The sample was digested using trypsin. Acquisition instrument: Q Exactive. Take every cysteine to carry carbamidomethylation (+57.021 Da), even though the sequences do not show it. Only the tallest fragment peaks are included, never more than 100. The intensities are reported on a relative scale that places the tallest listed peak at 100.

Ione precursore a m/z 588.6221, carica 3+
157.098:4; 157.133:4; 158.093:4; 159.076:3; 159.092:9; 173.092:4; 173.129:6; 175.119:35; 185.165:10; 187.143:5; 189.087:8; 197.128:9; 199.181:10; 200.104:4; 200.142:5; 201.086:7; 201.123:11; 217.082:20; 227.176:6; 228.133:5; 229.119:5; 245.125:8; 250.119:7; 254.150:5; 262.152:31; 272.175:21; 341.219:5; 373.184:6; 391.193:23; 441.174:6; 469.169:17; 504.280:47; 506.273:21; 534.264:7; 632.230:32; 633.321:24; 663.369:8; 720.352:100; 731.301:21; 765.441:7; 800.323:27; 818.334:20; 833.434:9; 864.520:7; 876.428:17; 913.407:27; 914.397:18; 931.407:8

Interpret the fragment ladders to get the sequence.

The precursor ion at m/z 588.6221 carries charge 3+, so its neutral mass is 1762.844 Da.

In the y series, reading runs from the C-terminus and begins at water plus a proton (19.018):
y1 175.119: +156.101 = R
y2 262.152: +87.033 = S
y3 391.193: +129.041 = E
y4 504.280: +113.087 = L/I
y5 633.321: +129.041 = E
y6 720.352: +87.031 = S
y7 833.434: +113.082 = L/I
MH+ - last y ion: 930.42 = residues left unassigned

Reading the b ions from the N-terminus, with a proton (1.007) as the start:
b(n) 469.169: +468.162 = residues left unassigned
b(n) 632.230: +163.061 = Y
b(n) 731.301: +99.071 = V
b(n) 818.334: +87.033 = S

b 818.334 plus y 833.434 differs from the neutral mass plus two protons by 113.09 = L/I

Partial sequence: (468.162 Da)YVSLLSELESR. L stands for leucine or isoleucine, which have the same mass.

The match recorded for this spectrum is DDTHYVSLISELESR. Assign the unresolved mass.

The gap of 468.162 is DDTH, calculated 468.160.
Calculated mass 1762.837 Da; observed 1762.844 Da.

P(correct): 0.99
Marked peaks:
mz,ion
158.09,y1-NH3
173.13,int(SL-CO)
175.12,y1
189.09,int(DT-CO)
199.18,int(LI-CO)
201.12,int(SL)
217.08,int(DT)
227.18,int(LI)
245.13,y2-NH3
262.15,y2
373.18,y3-H2O
391.19,y3
441.17,a4
469.17,b4
504.28,y4
632.23,b5
633.32,y5
720.35,y6
731.30,b6
800.32,b7-H2O
818.33,b7
833.43,y7
913.41,b8-H2O